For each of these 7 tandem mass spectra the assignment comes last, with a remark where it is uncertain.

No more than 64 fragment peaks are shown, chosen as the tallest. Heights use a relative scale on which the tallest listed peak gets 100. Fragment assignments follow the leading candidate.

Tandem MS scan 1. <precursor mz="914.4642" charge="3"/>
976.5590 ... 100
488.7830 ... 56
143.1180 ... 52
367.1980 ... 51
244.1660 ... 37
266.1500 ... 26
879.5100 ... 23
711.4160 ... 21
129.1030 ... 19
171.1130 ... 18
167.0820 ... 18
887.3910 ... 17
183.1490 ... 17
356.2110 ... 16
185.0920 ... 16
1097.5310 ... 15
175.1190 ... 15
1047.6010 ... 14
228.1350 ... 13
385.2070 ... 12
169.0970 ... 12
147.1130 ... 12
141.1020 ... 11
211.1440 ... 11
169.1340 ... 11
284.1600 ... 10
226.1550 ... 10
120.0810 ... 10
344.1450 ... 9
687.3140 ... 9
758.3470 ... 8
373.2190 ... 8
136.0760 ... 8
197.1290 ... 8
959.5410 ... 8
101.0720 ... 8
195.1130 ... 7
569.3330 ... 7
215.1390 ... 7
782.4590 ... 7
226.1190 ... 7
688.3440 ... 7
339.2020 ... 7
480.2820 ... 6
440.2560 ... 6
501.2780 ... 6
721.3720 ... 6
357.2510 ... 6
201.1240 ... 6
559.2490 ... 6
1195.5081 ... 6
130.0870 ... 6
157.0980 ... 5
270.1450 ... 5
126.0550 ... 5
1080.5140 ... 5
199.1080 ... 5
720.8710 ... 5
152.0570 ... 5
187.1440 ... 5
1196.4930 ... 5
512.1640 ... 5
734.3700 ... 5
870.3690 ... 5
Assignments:
y1 175.12
y3 373.22
y4 501.28
y6 711.42
y6++ 356.21
y7 782.46
y8 879.51
y8++ 440.26
y9 976.56
y9++ 488.78
y10 1047.60
b10 1195.51
y9-NH3 959.54
b5-H3PO4 559.25
b6-H3PO4 687.31
b7-H3PO4 758.35
b8-H3PO4 887.39
b10-H3PO4 1097.53
internal AP-CO 141.10
internal PS-CO 157.10
internal PS-H2O 167.08
internal AP 169.10
internal PT-CO 171.11
internal PI-CO 183.15
internal PS 185.09
internal TL-CO 187.14
internal PP 195.11
internal TL-H2O 197.13
internal PT 199.11
internal VT 201.12
internal PI 211.14
internal TL 215.14
internal QP 226.12
internal APP 266.15
internal PSV 284.16
internal PIQ 339.20
internal PSVT 385.21
internal PSVTLA 569.33
imm. Q 101.07
imm. Y 136.08
Suggested sequence: YS[Phospho]PTQQAEPIPSVTLAPPAPIQPTR at M+2, probability 80% or YSPT[Phospho]QQAEPIPSVTLAPPAPIQPTR at M+2, probability 15%
Same sequence; the site is what is uncertain.
From protein: Nrm1 (NCU04927, Q7S3U0)
Neutral mass: 2740.371 Da (M+2 peak)

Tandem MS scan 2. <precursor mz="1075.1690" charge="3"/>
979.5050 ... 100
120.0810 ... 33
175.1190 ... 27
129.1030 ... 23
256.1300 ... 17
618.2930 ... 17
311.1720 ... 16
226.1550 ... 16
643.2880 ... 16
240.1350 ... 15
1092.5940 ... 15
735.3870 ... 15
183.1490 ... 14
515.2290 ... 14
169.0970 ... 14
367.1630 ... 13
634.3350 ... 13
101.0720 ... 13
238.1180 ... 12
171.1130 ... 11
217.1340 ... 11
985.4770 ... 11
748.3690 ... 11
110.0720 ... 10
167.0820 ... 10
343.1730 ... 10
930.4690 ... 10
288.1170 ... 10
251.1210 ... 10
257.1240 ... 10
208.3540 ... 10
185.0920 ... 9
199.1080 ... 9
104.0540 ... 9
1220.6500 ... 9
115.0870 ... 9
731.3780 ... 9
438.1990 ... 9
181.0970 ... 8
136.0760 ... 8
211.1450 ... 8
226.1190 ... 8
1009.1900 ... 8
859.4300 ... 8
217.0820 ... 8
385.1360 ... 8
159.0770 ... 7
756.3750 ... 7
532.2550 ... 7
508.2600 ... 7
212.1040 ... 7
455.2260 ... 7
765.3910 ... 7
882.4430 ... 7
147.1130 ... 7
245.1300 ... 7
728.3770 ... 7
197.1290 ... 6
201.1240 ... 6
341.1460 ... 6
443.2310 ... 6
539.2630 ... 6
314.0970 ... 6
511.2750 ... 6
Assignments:
y1 175.12
y13++ 748.37
b2 217.08
b3 288.12
b10-H3PO4 985.48
imm. M 104.05
imm. F 120.08
Suggested sequence: SEAIASSRNS[Phospho]PLSM[Oxidation]LSPKDDVETNFAFGR at M+1, probability 25% or SEAIAS[Phospho]SRNSPLSM[Oxidation]LSPKDDVETNFAFGR at M+1, probability 5%
Same sequence; the site is what is uncertain.
Neutral mass: 3222.485 Da (M+1 peak)

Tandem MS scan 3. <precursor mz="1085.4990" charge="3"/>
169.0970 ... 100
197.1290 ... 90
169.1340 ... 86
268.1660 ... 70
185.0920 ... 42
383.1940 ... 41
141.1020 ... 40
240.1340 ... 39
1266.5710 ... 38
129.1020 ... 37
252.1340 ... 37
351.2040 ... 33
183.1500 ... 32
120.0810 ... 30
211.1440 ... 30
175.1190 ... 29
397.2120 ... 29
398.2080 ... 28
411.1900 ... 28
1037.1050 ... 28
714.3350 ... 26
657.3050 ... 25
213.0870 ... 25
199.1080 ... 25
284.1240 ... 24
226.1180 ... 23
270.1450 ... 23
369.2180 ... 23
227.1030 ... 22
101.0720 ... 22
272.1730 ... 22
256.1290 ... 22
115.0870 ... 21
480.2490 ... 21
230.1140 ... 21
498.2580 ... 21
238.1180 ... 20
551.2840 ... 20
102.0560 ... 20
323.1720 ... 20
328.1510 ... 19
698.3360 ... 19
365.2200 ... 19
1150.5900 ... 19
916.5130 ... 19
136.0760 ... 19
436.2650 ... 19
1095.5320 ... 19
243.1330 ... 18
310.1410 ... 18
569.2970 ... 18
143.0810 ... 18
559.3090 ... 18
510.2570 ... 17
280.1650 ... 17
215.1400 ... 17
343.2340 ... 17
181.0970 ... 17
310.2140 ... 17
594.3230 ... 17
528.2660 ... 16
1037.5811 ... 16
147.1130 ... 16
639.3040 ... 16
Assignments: none
Suggested sequence: not identified
Neutral mass: 3253.475 Da

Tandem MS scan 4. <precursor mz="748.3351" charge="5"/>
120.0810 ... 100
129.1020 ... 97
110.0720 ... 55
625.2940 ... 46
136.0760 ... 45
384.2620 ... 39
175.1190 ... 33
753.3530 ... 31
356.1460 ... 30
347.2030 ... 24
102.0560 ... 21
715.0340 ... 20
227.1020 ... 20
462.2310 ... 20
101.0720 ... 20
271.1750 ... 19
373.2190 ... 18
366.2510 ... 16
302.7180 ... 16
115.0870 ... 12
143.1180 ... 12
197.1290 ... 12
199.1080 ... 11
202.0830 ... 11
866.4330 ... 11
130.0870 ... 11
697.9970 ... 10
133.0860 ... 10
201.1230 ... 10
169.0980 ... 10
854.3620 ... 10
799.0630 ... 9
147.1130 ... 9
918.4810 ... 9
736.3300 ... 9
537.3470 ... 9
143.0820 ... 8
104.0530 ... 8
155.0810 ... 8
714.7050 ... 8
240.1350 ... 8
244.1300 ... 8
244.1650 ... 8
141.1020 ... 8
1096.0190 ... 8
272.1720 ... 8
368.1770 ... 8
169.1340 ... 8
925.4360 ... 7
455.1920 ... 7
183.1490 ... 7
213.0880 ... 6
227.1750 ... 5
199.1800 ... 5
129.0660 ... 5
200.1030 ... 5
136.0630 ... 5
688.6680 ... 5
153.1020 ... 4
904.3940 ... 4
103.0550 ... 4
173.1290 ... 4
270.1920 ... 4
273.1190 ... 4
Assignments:
y1 175.12
y3 347.20
y4 462.23
y5 625.29
y6 753.35
y7 866.43
b2 143.08
b3 271.18
b4 384.26
y6-NH3 736.33
y6-H2O++ 368.18
b4-H2O 366.25
b22-H3PO4++ 1096.02
a2 115.09
internal GGS 202.08
internal PEE 356.15
imm. Q 101.07
imm. E 102.06
imm. M 104.05
imm. H 110.07
imm. Y 136.08
Suggested sequence: AAKLPS[Phospho]EGGSGHDAHQ[Deamidated]LEEGHVPMPEEIQYDTAR, probability 55% or AAKLPSEGGS[Phospho]GHDAHQLEEGHVPMPEEIQYDTAR at M+1, probability 20% or AAKLPS[Phospho]EGGSGHDAHQLEEGHVPMPEEIQYDTAR at M+1, probability 15%
From protein: MFS transporter (NCU04656, Q1K6F9)
Neutral mass: 3736.639 Da

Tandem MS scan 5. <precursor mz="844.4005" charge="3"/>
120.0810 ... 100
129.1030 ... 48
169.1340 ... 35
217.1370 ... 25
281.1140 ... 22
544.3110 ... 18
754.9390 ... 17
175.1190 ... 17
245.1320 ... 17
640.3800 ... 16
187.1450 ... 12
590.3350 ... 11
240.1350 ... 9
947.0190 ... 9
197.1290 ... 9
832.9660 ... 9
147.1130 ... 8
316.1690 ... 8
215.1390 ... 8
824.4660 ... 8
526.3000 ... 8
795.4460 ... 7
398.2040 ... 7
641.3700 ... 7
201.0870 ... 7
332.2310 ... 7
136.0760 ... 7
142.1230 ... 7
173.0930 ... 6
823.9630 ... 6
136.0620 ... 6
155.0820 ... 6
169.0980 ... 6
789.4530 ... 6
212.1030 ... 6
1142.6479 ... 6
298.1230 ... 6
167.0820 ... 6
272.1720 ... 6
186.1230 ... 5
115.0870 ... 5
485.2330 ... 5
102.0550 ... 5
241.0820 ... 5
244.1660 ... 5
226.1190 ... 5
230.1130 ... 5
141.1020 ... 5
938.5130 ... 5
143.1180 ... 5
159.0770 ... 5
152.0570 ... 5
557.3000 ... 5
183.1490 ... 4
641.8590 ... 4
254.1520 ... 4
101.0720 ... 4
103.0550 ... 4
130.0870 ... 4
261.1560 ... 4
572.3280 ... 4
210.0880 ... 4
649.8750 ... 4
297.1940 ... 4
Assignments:
y1 175.12
y6 640.38
y11 1142.65
y12++ 649.88
y14++ 754.94
b2 215.14
y5-NH3 526.30
y15-H3PO4++ 789.45
y16-H3PO4++ 832.97
y18-H3PO4++ 947.02
b2-H2O 197.13
b3-H2O 254.15
a2 187.15
a3 244.17
imm. Y 136.08
Suggested sequence: LTGTS[Phospho]PMSS[Phospho]PIRPGYGKPSPLAR at M+1, probability 70% or LTGT[Phospho]SPMSS[Phospho]PIRPGYGKPSPLAR at M+1, probability 10% or LT[Phospho]GTSPMSS[Phospho]PIRPGYGKPSPLAR at M+1, probability 5%
Same sequence; the site is what is uncertain.
From protein: Glucan synthesis regulatory protein (cot-2, P38678)
Neutral mass: 2530.180 Da (M+1 peak)

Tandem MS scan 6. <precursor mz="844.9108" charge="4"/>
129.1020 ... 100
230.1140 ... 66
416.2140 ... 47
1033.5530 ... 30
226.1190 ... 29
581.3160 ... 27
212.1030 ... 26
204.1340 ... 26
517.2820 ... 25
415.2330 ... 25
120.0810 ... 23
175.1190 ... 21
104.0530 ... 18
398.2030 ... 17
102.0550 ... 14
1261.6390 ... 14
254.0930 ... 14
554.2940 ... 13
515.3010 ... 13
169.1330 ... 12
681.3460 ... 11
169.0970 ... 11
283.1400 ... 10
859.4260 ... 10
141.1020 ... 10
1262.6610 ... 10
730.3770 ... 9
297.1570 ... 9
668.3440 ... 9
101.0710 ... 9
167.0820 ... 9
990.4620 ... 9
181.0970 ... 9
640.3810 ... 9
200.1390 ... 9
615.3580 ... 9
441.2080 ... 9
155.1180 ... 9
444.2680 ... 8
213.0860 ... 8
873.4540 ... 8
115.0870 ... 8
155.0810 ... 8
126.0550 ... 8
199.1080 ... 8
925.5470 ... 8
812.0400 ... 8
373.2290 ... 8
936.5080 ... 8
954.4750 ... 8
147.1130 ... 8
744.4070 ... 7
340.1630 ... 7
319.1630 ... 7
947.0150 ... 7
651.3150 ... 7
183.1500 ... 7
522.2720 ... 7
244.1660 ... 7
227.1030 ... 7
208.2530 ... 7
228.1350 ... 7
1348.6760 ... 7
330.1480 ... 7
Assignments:
y1 175.12
y5 581.32
y9 936.51
y10 1033.55
y10++ 517.28
y12 1261.64
y13 1348.68
b5-H3PO4 441.21
b6-H3PO4 554.29
b7-H3PO4 668.34
imm. Q 101.07
imm. M 104.05
Suggested sequence: S[Phospho]GSLNINPNPAGPGAAPTM[Oxidation]IASPMPGGQLPATHR at M+1, probability 65% or SGS[Phospho]LNINPNPAGPGAAPTM[Oxidation]IASPMPGGQLPATHR at M+1, probability 25%
Same sequence; the site is what is uncertain.
From protein: Spindle poison sensitivity protein Scp3 (NCU05007, Q7RWD0)
Neutral mass: 3375.614 Da (M+1 peak)

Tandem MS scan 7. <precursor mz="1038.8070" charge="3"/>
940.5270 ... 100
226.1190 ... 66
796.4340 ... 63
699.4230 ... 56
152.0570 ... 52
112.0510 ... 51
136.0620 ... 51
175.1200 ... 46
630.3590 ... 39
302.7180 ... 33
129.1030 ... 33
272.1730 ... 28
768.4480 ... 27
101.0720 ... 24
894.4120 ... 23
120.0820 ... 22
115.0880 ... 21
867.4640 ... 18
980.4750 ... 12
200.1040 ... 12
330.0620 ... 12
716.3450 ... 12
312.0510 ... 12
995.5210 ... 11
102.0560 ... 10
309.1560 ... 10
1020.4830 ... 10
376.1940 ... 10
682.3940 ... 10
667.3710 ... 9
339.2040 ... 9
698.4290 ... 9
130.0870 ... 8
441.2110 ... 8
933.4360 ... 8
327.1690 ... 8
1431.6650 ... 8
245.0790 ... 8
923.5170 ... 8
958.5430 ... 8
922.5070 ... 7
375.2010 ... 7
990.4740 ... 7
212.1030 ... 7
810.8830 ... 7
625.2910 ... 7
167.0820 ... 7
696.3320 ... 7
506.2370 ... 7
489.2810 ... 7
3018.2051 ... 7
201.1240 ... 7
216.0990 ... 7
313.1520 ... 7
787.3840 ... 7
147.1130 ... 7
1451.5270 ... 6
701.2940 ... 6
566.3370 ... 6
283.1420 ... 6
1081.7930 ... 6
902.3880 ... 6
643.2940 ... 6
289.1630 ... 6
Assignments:
y1 175.12
y5 630.36
y7 894.41
b3 216.10
b4 313.15
b5 441.21
y7-H3PO4 796.43
y8-H3PO4 867.46
y12-H3PO4++ 667.37
b7-H2O 625.29
internal GGP 212.10
internal GPQ 283.14
internal PQT-H2O 309.16
internal PQT 327.17
internal PQI 339.20
imm. Q 101.07
imm. E 102.06
Suggested sequence: TGGPQTTSPAAQSTASAS[Phospho]PQIQAPS[Phospho]PETKR at M+2, probability 45% or TGGPQTTS[Phospho]PAAQSTASASPQIQAPS[Phospho]PETKR at M+2, probability 20% or TGGPQTTSPAAQSTAS[Phospho]ASPQIQAPS[Phospho]PETKR at M+2, probability 5%
Same sequence; the site is what is uncertain.
Neutral mass: 3113.399 Da (M+2 peak)

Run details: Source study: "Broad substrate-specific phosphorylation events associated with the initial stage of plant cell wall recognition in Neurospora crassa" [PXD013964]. The sample material stems from Neurospora crassa. Enzyme: trypsin. The measurements were made on Q Exactive.